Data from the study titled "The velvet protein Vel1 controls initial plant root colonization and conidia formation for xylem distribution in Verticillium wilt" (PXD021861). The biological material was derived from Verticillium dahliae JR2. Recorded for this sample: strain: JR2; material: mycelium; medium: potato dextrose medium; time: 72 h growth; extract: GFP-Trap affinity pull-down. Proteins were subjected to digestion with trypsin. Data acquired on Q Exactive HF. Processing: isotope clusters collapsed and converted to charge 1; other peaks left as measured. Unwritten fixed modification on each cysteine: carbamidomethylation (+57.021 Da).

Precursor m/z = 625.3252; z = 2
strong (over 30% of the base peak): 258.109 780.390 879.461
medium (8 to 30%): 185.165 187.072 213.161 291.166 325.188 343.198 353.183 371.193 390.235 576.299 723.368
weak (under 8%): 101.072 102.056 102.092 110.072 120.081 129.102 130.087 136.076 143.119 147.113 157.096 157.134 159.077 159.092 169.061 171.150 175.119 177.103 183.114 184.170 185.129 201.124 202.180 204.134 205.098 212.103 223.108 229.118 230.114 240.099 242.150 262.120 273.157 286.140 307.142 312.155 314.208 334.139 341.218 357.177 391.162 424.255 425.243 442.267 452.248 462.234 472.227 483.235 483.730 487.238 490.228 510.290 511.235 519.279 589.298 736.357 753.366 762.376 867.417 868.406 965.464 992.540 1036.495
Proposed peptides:
  EGALVGFGEVSGK (confident)
Modified residues: none
Elemental formula: C55H88N14O19
Bonds covered: 11 of 12
Observed mass: 1248.636 Da
Order not shown by the fragments: E1-G2
Explained peaks: 102.056 = a1 | 120.081 = imm(F) | 129.102 = y1-H2O | 130.087 = y1-NH3 | 147.113 = y1 | 157.096 = internal VG | 157.134 = internal AL-CO | 159.077 = a2 | 169.061 = b2-H2O | 177.103 = internal GF-CO | 185.129 = internal AL | 185.165 = internal LV-CO | 187.072 = b2 | 201.124 = internal EV-CO | 204.134 = y2 | 205.098 = internal GF | 213.161 = internal LV | 229.118 = internal EV | 230.114 = a3 | 240.099 = b3-H2O | 242.150 = internal GAL | 258.109 = b3 | 262.120 = internal GFG | 273.157 = y3-H2O | 286.140 = internal GEV | 291.166 = y3 | 334.139 = internal FGE | 341.218 = internal GALV | 343.198 = a4 | 353.183 = b4-H2O | 371.193 = b4 | 390.235 = y4 | 391.162 = internal GFGE | 452.248 = b5-H2O | 519.279 = y5 | 576.299 = y6 | 723.368 = y7 | 762.376 = y8-H2O | 780.390 = y8 | 879.461 = y9 | 992.540 = y10